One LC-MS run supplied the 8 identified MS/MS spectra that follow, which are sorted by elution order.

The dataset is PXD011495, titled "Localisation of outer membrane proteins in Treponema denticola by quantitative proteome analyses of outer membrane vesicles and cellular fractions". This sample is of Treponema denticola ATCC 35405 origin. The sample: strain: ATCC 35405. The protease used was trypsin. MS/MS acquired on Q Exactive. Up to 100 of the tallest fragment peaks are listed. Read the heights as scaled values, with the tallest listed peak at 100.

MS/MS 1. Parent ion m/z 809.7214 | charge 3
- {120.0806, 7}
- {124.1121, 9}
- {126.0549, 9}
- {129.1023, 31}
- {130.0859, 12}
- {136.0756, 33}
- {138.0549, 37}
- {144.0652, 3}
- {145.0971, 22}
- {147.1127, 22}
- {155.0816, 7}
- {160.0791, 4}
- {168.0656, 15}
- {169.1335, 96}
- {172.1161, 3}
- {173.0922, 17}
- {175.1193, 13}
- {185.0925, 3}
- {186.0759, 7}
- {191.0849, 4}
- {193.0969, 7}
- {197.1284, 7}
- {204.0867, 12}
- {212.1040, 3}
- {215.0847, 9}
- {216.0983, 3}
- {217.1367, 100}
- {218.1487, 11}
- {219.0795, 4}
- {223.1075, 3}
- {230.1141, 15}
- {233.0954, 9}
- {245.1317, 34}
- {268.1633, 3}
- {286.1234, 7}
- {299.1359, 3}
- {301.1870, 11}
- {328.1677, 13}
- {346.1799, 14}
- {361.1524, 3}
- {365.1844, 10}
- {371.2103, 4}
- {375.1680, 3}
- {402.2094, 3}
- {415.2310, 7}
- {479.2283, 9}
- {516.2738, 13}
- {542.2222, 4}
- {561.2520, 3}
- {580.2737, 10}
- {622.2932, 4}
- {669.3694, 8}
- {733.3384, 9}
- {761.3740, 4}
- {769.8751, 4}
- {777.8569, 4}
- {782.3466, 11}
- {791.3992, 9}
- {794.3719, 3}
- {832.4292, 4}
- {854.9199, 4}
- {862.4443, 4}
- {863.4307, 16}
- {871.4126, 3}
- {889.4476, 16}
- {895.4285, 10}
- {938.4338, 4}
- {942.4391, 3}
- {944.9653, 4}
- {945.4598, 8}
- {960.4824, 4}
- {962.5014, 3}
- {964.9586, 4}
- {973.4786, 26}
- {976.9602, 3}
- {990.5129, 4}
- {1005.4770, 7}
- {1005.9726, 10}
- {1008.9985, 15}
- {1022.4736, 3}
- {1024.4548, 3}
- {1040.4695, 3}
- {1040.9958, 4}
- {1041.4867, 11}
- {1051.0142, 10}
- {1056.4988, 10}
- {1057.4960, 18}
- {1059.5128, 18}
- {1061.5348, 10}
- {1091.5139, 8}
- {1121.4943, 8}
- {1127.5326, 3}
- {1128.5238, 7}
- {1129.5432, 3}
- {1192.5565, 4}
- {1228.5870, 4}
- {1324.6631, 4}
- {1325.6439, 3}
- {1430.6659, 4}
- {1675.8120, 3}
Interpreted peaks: 147.11 = y1+ +K, 218.15 = y2+ +A, 365.18 = y3+ +M(ox), 479.23 = y4+ +N, 580.27 = y5+ +T, 1121.49 = y10+, 561.25 = y10++, 895.43 = y17++, 976.96 = y18++ +Y, 1005.48 = y19++ +G, 1041.00 = y20++ +A, 1091.51 = y21++ +T, 245.13 = b2+ +IM, 346.18 = b3+ +T, 129.10 = y1-H2O+, 130.09 = y1-NH3+, 301.19 = y3-CH4SO+, 415.23 = y4-CH4SO+, 516.27 = y5-CH4SO+, 1057.50 = y10-CH4SO+, 1128.52 = y11-CH4SO+, 863.43 = y17-CH4SO++, 944.97 = y18-CH4SO++, 973.48 = y19-CH4SO++, 1059.51 = y21-CH4SO++, 328.17 = b3-H2O+, 1022.47 = b20-H2O++, 217.14 = a2+, 212.10 = internal TAG-H2O, 230.11 = internal TAG, 268.16 = internal PVA, 299.14 = internal PSN, 361.15 = internal MTAG, 402.21 = internal GSTR, 542.22 = internal PSNNE, 136.08 = immonium Y, 945.46 = y18-CH4SO++ 13C, 1005.97 = y19++ 13C
Best hit: IMTAGYGSTRPVAPSNNETNM(ox)AK selected as M+1, 99%
Calculated monoisotopic mass: 2425.1366 Da

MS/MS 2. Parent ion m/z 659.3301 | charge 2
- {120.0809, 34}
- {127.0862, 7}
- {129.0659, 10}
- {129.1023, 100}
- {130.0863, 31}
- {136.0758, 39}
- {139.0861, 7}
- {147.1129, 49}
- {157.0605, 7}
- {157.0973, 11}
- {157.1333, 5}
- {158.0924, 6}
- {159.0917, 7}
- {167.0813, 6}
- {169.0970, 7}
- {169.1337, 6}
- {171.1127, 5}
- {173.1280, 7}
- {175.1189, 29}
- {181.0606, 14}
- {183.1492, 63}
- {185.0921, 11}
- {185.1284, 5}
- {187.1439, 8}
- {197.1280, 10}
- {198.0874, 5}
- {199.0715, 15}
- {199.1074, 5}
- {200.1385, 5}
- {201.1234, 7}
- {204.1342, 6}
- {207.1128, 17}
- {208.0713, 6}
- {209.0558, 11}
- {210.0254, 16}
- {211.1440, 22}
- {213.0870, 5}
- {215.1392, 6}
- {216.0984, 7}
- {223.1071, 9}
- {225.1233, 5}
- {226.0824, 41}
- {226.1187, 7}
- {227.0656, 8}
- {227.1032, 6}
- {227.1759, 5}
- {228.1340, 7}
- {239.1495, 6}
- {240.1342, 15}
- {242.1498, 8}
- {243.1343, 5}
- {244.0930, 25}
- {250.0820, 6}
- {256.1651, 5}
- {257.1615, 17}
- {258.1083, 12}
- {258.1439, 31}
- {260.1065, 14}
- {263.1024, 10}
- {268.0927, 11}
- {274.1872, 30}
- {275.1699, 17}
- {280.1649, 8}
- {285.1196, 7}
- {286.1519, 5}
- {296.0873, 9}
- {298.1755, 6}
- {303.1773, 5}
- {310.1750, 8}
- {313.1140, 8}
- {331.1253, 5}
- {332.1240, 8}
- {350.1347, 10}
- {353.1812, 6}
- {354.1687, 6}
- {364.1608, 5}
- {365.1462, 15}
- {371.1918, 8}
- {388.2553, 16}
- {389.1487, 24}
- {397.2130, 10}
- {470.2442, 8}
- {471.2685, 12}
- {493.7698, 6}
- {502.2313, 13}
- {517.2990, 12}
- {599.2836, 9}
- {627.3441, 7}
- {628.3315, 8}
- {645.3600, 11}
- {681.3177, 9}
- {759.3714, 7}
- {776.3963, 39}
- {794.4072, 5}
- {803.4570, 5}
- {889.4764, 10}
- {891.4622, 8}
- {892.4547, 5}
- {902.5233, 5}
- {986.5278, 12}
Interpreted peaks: 147.11 = y1+ +K, 275.17 = y2+ +Q, 388.26 = y3+ +L, 517.30 = y4+ +E, 645.36 = y5+ +Q, 776.40 = y6+ +M, 889.48 = y7+ +I, 986.53 = y8+ +P, 493.77 = y8++, 244.09 = b2+ +EN, 331.13 = b3+ +S, 129.10 = y1-H2O+, 130.09 = y1-NH3+, 257.16 = y2-H2O+, 258.14 = y2-NH3+, 627.34 = y5-H2O+, 628.33 = y5-NH3+, 759.37 = y6-NH3+, 226.08 = b2-H2O+, 227.07 = b2-NH3+, 313.11 = b3-H2O+, 216.10 = a2+, 280.16 = internal SPI-H2O, 298.18 = internal SPI, 353.18 = internal QEL-H2O, 371.19 = internal QEL, 389.15 = internal MQE, 470.24 = internal PIMQ, 502.23 = internal IMQE, 599.28 = internal PIMQE
Best hit: ENSPIMQELQK selected as M+1, 99%
Calculated monoisotopic mass: 1315.6442 Da

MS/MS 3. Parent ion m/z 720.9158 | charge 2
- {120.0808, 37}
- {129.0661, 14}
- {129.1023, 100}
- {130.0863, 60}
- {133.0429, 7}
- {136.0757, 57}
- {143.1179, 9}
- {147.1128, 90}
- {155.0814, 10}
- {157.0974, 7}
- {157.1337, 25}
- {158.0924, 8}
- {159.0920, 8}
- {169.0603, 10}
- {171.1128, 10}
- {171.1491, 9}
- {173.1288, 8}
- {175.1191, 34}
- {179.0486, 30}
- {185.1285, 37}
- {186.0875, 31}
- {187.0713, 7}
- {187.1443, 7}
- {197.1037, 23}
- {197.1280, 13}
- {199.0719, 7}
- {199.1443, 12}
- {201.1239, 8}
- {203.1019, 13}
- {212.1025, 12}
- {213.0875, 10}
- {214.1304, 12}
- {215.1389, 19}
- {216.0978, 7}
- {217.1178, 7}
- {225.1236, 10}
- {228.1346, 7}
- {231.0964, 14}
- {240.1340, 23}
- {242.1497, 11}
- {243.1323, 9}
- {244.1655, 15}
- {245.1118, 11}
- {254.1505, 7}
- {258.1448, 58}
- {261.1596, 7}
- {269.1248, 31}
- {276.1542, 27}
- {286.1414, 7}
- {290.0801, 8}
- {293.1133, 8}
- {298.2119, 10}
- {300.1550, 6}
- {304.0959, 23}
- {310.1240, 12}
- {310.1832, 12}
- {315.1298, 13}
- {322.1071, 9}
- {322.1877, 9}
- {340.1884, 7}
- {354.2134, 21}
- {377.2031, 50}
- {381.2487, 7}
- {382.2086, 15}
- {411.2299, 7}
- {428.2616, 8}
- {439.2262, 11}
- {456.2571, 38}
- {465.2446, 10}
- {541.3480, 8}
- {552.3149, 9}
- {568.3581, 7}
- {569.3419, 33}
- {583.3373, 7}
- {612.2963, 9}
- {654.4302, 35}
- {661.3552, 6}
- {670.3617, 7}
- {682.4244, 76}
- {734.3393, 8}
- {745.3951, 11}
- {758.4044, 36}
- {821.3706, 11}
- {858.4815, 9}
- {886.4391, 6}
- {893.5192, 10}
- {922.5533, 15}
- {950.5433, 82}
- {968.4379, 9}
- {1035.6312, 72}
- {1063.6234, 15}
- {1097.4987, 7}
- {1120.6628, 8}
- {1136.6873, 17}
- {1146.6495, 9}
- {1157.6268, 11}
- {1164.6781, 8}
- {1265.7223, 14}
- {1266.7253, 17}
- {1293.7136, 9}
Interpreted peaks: 147.11 = y1+ +K, 276.15 = y2+ +E, 377.20 = y3+ +T, 661.36 = y7+, 758.40 = y8+ +P, 214.13 = b2+ +GR, 456.26 = b4+ +IE, 569.34 = b5+ +I, 682.42 = b6+ +L, 893.52 = b9+ +PGG, 950.54 = b10+ +G, 1063.62 = b11+ +I, 1164.68 = b12+ +T, 1293.71 = b13+ +E, 129.10 = y1-H2O+, 130.09 = y1-NH3+, 258.14 = y2-H2O+, 197.10 = b2-NH3+, 310.18 = b3-NH3+, 439.23 = b4-NH3+, 552.31 = b5-NH3+, 1146.65 = b12-H2O+, 428.26 = a4+, 541.35 = a5+, 654.43 = a6+, 922.55 = a10+, 1035.63 = a11+, 1265.72 = a13+, 212.10 = internal PGG, 228.13 = internal GGI, 269.12 = internal PGGG, 381.25 = internal ILPG, 382.21 = internal PGGGI, 1266.73 = a13+ 13C
Best hit: GRIEILPGGGITEK selected as M+1, 99%
Calculated monoisotopic mass: 1438.8144 Da

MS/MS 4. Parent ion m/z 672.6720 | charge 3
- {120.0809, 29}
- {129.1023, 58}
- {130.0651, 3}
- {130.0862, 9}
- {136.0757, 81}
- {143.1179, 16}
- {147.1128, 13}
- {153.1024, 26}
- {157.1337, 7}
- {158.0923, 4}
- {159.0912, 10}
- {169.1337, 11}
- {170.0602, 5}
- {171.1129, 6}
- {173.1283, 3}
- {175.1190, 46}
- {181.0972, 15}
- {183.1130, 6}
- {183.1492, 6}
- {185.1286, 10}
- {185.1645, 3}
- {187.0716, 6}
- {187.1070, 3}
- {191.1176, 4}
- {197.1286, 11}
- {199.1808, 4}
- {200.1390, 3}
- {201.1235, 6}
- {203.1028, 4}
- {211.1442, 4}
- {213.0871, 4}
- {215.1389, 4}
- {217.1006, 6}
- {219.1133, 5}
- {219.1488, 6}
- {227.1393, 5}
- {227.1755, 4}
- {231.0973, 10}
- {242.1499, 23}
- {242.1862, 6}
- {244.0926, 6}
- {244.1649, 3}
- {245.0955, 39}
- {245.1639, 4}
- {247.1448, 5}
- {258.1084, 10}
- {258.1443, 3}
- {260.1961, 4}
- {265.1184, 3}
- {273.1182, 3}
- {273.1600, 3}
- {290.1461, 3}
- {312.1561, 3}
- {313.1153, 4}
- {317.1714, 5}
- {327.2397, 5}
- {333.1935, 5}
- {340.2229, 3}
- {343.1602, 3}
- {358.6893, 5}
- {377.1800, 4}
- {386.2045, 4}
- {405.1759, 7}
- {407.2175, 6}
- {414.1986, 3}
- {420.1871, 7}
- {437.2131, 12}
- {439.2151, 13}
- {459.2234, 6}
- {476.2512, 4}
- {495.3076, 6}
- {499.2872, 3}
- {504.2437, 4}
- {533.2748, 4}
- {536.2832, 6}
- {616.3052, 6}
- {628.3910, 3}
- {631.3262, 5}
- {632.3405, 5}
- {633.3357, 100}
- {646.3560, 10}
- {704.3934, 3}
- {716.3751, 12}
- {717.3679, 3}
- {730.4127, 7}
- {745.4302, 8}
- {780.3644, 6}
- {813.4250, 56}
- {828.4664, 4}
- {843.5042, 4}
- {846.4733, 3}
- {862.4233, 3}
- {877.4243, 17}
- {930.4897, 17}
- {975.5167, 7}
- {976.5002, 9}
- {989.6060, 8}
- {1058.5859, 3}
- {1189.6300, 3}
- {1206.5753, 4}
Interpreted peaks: 175.12 = y1+ +R, 290.15 = y2+ +D, 437.21 = y3+ +F, 219.11 = y3++, 536.28 = y4+ +V, 633.34 = y5+ +P, 317.17 = y5++, 780.36 = y6+ +M(ox), 877.42 = y7+ +P, 439.22 = y7++, 242.19 = b2+ +IK, 499.29 = b5+ +GEA, 646.36 = b6+ +F, 745.43 = b7+ +V, 846.47 = b8+ +T, 975.52 = b9+ +E, 158.09 = y1-NH3+, 273.12 = y2-NH3+, 420.19 = y3-NH3+, 616.31 = y5-NH3+, 716.38 = y6-CH4SO+, 813.43 = y7-CH4SO+, 407.22 = y7-CH4SO++, 1206.58 = y10-CH4SO+, 828.47 = b8-H2O+, 258.11 = internal GEA, 386.20 = internal KGEA, 405.18 = internal GEAF, 459.22 = internal PVFD, 120.08 = immonium F, 136.08 = immonium Y
Best hit: IKGEAFVTEYPM(ox)PVFDR selected as M+1, 99%
Calculated monoisotopic mass: 2013.9870 Da

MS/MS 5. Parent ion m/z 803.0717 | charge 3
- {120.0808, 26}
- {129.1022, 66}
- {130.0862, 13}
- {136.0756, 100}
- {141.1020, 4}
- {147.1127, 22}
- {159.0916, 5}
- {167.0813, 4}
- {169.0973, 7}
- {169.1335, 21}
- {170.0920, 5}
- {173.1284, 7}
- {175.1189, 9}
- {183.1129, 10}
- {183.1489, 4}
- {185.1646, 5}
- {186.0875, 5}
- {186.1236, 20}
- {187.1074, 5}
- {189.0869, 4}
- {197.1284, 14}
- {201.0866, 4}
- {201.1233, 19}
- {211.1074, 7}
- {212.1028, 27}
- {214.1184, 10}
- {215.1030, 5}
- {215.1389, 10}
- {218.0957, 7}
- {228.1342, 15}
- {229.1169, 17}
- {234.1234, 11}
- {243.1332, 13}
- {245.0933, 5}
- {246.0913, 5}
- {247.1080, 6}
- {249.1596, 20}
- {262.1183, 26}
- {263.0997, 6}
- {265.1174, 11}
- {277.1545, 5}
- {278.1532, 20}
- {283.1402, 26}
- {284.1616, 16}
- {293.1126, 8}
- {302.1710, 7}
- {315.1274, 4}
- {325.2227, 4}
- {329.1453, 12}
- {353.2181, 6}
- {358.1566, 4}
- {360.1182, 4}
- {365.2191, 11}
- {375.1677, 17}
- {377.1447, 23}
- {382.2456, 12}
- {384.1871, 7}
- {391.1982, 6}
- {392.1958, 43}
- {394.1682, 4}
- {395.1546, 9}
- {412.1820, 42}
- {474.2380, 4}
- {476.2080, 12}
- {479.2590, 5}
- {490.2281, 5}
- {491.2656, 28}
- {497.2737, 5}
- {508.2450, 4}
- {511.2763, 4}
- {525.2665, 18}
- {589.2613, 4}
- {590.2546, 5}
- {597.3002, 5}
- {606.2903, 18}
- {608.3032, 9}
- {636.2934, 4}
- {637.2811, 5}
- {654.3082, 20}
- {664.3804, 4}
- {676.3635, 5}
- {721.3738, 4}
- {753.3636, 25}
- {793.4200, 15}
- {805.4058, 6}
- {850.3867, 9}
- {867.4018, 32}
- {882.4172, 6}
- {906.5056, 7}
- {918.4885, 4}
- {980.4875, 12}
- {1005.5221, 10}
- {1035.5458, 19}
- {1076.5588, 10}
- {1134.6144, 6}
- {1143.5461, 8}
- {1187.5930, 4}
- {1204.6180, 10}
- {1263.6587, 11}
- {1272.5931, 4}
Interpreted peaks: 147.11 = y1+ +K, 278.15 = y2+ +M, 392.20 = y3+ +N, 491.27 = y4+ +V, 606.29 = y5+ +D, 753.36 = y6+ +F, 867.40 = y7+ +N, 980.49 = y8+ +I, 1143.55 = y9+ +Y, 1272.59 = y10+ +E, 186.12 = b2+ +GK, 382.25 = b4+ +PV, 664.38 = b7+ +PNA, 793.42 = b8+ +E, 906.51 = b9+ +I, 1035.55 = b10+ +E, 1134.61 = b11+ +V, 1263.66 = b12+ +E, 129.10 = y1-H2O+, 130.09 = y1-NH3+, 375.17 = y3-NH3+, 474.24 = y4-NH3+, 589.26 = y5-NH3+, 169.10 = b2-NH3+, 365.22 = b4-NH3+, 183.11 = b4-NH3++, 169.13 = internal PV-CO, 186.09 = internal NA, 187.11 = internal DV-CO, 197.13 = internal PV, 201.09 = internal AE, 201.12 = internal EV-CO, 211.11 = internal EV-H2O, 212.10 = internal PN, 214.12 = internal VN, 215.10 = internal DV, 215.14 = internal EI-CO, 218.10 = internal NM-CO, 228.13 = internal IN, 229.12 = internal EV, 234.12 = internal NF-CO, 243.13 = internal EI, 246.09 = internal NM, 249.16 = internal YI-CO, 262.12 = internal NF, 265.12 = internal EY-CO, 277.15 = internal YI, 283.14 = internal PNA, 293.11 = internal EY, 315.13 = internal NAE, 325.22 = internal KPV, 329.15 = internal DVN, 377.14 = internal NFD, 391.20 = internal YIN, 412.18 = internal PNAE, 479.26 = internal PVPNA, 490.23 = internal INFD, 525.27 = internal PNAEI, 608.30 = internal PVPNAE, 654.31 = internal PNAEIE, 120.08 = immonium F, 136.08 = immonium Y
Best hit: GKPVPNAEIEVEYINFDVNMK selected as M+1, 99%
Calculated monoisotopic mass: 2405.1937 Da

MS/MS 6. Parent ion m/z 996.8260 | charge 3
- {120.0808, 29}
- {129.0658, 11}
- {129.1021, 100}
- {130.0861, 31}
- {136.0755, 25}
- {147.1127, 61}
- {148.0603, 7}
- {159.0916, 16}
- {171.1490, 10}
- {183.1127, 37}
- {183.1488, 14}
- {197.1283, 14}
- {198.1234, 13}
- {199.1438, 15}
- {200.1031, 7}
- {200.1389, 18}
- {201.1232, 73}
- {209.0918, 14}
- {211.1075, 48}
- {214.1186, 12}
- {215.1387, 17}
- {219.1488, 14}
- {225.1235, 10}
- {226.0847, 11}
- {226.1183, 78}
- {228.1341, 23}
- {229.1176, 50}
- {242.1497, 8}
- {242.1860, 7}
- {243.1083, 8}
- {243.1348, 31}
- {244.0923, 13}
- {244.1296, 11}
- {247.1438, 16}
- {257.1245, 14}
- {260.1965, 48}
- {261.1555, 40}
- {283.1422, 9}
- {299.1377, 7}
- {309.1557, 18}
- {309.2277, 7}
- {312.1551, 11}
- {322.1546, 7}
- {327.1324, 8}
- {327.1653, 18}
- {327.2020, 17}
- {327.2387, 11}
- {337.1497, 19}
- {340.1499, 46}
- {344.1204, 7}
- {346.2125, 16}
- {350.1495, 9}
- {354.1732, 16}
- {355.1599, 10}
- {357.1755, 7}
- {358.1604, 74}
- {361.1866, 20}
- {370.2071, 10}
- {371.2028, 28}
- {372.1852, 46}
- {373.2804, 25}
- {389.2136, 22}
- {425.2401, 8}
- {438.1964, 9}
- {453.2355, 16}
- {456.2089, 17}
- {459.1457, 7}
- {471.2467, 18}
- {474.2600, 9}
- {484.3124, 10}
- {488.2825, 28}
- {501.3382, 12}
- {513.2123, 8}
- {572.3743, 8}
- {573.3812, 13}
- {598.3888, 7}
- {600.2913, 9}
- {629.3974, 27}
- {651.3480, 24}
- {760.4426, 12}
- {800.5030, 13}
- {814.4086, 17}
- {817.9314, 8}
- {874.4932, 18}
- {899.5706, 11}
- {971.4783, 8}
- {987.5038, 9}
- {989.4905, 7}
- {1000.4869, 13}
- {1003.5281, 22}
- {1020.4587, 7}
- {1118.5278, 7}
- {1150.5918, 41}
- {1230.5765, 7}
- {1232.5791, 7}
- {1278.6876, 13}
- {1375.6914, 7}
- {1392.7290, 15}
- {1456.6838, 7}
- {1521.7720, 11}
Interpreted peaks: 147.11 = y1+ +K, 261.16 = y2+ +N, 389.21 = y3+ +Q, 488.28 = y4+ +V, 651.35 = y5+ +Y, 814.41 = y6+ +Y, 1000.49 = y7+ +W, 1230.58 = y9+ +TE, 327.24 = b3+ +KVV, 573.38 = b5+ +FV, 800.50 = b7+ +NI, 899.57 = b8+ +V, 129.10 = y1-H2O+, 130.09 = y1-NH3+, 244.13 = y2-NH3+, 371.20 = y3-H2O+, 372.19 = y3-NH3+, 309.23 = b3-H2O+, 214.12 = internal VGG, 309.16 = internal PQT-H2O, 327.17 = internal PQT, 327.20 = internal VNI, 344.12 = internal GGND, 346.21 = internal VVF, 361.19 = internal FVN, 456.21 = internal PQTE, 513.21 = internal WYY, 120.08 = immonium F, 136.08 = immonium Y, 159.09 = immonium W
Best hit: KVVFVNIVGGNDDSSPQTEWYYVQNK selected as M+2, 85%
Calculated monoisotopic mass: 2985.4509 Da

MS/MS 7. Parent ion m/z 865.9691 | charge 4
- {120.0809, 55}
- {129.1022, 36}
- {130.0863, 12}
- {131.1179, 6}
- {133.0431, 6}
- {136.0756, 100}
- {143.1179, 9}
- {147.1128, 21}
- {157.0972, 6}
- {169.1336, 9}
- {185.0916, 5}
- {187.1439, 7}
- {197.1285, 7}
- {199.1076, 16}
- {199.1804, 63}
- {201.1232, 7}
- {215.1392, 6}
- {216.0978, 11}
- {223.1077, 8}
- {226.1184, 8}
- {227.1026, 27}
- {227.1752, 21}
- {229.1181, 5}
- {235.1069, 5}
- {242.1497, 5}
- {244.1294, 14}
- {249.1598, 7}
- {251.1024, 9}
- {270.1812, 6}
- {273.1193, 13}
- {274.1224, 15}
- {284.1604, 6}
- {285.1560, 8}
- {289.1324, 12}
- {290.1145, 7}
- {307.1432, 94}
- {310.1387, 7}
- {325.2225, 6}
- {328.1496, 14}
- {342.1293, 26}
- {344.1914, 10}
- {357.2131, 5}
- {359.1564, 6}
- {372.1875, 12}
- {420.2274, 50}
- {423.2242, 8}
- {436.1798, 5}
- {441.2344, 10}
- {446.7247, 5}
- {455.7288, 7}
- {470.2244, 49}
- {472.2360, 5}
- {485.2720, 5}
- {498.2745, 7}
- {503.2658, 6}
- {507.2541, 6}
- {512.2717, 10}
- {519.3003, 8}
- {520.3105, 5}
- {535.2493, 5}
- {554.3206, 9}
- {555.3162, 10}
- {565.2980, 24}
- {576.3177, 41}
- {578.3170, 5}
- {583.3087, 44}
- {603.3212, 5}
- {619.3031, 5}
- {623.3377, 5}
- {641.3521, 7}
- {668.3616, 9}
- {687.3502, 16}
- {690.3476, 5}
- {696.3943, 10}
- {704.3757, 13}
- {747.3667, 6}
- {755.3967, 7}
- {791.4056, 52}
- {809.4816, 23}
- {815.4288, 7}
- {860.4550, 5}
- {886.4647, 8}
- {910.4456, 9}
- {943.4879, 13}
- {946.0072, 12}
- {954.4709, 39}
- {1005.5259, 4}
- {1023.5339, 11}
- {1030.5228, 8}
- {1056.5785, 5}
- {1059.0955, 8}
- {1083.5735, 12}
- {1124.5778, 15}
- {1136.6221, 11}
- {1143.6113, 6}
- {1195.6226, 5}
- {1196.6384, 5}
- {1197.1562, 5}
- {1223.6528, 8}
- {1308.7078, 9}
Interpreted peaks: 147.11 = y1+ +K, 307.14 = y2+ +C(cam), 420.23 = y3+ +I, 519.30 = y4+ +V, 576.32 = y5+ +G, 704.38 = y6+ +Q, 791.41 = y7+ +S, 954.47 = y8+ +Y, 1124.58 = y10+ +GL, 1195.62 = y11+ +A, 1005.53 = y18++, 227.18 = b2+ +LL, 696.39 = b6+, 809.48 = b7+ +I, 1136.62 = b10+ +PET, 1059.10 = b19++, 129.10 = y1-H2O+, 130.09 = y1-NH3+, 289.13 = y2-H2O+, 290.11 = y2-NH3+, 687.35 = y6-NH3+, 199.18 = a2+, 157.10 = internal GV, 169.13 = internal PV-CO, 185.09 = internal SP, 187.14 = internal TI-CO, 197.13 = internal PV, 199.11 = internal PE-CO, 201.12 = internal LS, 215.14 = internal TI, 216.10 = internal SQ, 223.11 = internal YS-CO, 227.10 = internal PE, 229.12 = internal DL, 242.15 = internal AGL, 244.13 = internal DK, 251.10 = internal YS, 270.18 = internal GVI, 273.12 = internal SQG, 274.12 = internal IC(cam), 284.16 = internal SPV, 285.16 = internal QGV, 310.14 = internal PET-H2O, 325.22 = internal PVK, 328.15 = internal PET, 342.13 = internal PED, 357.21 = internal DKI, 372.19 = internal SQGV, 436.18 = internal YSQG, 441.23 = internal IPET, 470.22 = internal PEDK, 554.32 = internal PETIL, 583.31 = internal PEDKI, 641.35 = internal PETILS, 668.36 = internal PVKDLD, 120.08 = immonium F, 133.04 = immonium C(cam), 136.08 = immonium Y
Best hit: LLPEDKIPETILSPVKDLDFAGLYSQGVIC(cam)K selected as M+2, 99%
Calculated monoisotopic mass: 3457.8418 Da

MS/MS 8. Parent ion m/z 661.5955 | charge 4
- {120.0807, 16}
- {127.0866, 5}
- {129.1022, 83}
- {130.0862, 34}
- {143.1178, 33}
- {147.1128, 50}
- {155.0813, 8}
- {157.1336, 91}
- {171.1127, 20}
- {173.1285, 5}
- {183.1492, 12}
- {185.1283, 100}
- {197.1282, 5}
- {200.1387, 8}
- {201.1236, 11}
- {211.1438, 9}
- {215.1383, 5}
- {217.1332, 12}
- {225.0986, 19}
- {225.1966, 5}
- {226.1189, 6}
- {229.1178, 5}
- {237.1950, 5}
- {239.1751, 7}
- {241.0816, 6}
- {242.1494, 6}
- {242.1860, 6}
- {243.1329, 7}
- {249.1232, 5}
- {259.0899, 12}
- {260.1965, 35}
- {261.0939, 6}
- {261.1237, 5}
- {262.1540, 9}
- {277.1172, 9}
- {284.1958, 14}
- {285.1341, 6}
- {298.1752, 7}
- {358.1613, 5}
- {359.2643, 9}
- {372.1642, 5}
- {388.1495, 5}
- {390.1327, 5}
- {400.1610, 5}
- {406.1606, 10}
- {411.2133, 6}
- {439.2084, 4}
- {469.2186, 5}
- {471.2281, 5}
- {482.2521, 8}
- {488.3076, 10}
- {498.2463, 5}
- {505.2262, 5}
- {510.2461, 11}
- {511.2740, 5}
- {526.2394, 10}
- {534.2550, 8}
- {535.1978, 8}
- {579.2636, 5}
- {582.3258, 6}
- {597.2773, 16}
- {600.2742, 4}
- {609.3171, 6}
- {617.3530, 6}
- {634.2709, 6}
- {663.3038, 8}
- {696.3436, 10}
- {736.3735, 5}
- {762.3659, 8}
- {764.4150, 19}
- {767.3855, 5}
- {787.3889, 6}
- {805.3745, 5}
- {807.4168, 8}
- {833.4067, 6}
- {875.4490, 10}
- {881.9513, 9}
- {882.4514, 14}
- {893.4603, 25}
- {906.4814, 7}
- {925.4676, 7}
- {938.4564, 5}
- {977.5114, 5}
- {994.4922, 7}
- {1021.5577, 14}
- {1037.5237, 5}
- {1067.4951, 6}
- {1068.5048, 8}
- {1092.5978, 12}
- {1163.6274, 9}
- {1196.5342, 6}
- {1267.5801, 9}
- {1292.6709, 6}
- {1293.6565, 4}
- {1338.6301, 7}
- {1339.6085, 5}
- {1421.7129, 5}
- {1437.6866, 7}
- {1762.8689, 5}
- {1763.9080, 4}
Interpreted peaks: 147.11 = y1+ +K, 260.20 = y2+ +L, 359.26 = y3+ +V, 488.31 = y4+ +E, 617.35 = y5+ +E, 764.42 = y6+ +F, 893.46 = y7+ +E, 1021.56 = y8+ +K, 511.27 = y8++, 1092.60 = y9+ +A, 1163.63 = y10+ +A, 582.33 = y10++, 1292.67 = y11+ +E, 1421.71 = y12+ +E, 1762.87 = y15+ +PLM, 881.95 = y15++, 925.47 = y16++ +S, 185.13 = b2+ +LA, 284.20 = b3+ +V, 977.51 = b10+, 875.45 = b17++, 129.10 = y1-H2O+, 130.09 = y1-NH3+, 242.19 = y2-H2O+, 157.13 = a2+, 127.09 = internal GP-CO, 143.12 = internal AV-CO, 155.08 = internal GP, 171.11 = internal AV, 183.15 = internal PL-CO, 200.14 = internal AK, 201.12 = internal EV-CO, 211.14 = internal PL, 225.10 = internal HS, 226.12 = internal AGP, 229.12 = internal EV, 241.08 = internal EE-H2O, 242.15 = internal AVA, 249.12 = internal EF-CO, 259.09 = internal EE, 277.12 = internal EF, 285.13 = internal FH, 298.18 = internal SPL, 358.16 = internal EEV, 372.16 = internal FHS, 388.15 = internal EFE-H2O, 390.13 = internal MEE, 406.16 = internal EFE, 439.21 = internal GPFH, 469.22 = internal PFHS, 471.23 = internal PLME, 505.23 = internal FEEV, 534.26 = internal KEFE, 120.08 = immonium F, 882.45 = y15++ 13C
Best hit: LAVAGPFHSPLMEEAAKEFEEVLK selected as M+1, 99%
Calculated monoisotopic mass: 2641.3462 Da